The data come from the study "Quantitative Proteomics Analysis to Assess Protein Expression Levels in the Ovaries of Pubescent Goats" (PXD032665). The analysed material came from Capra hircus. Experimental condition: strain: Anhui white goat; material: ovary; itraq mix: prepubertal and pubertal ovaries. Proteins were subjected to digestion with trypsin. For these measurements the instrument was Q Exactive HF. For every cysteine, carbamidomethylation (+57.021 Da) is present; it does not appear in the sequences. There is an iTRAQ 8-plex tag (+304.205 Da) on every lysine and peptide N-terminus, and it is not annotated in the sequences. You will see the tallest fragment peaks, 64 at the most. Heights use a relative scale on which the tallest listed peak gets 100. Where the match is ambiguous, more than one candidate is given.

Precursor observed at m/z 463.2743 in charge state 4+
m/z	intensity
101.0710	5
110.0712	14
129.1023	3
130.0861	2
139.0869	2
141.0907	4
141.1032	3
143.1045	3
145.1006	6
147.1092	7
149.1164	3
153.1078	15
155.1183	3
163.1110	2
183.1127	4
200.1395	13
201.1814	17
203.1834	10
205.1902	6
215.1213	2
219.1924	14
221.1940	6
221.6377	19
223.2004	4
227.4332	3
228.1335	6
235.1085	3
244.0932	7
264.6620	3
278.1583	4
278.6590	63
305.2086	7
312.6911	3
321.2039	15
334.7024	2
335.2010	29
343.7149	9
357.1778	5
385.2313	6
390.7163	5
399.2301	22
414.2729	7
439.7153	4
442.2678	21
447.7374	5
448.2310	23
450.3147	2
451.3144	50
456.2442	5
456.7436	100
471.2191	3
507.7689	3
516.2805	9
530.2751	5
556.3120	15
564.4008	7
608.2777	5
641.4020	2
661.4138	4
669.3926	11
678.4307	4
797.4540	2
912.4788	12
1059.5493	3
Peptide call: HNLQDFINIK - 0.99
PTMs: only the fixed ones
Molecular formula: C70[13C]14H136N22[15N]2O22
Calculated mass: 1849.0671 Da
Explained intensity: 70%
Bonds covered: 8 of 9
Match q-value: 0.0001
Taxon: Capra hircus
Order taken from the database: I7-N8
Interpreted peaks:
451.3144	y(1)
564.4008	y(2)
442.2678	b(1)
221.6377	b(1)^2
556.3120	b(2)
278.6590	b(2)^2
669.3926	b(3)
335.2010	b(3)^2
797.4540	b(4)
399.2301	b(4)^2
912.4788	b(5)
456.7436	b(5)^2
1059.5493	b(6)
530.2751	b(6)^2
661.4138	y(3)-NH3
390.7163	b(4)-NH3^2
447.7374	b(5)-H2O^2
448.2310	b(5)-NH3^2
414.2729	a(1)
641.4020	a(3)
200.1395	internal NL-CO
228.1335	internal NL
244.0932	internal QD
357.1778	internal LQD
471.2191	internal NLQD
101.0710	immonium Q
110.0712	immonium H
305.2086	tag ion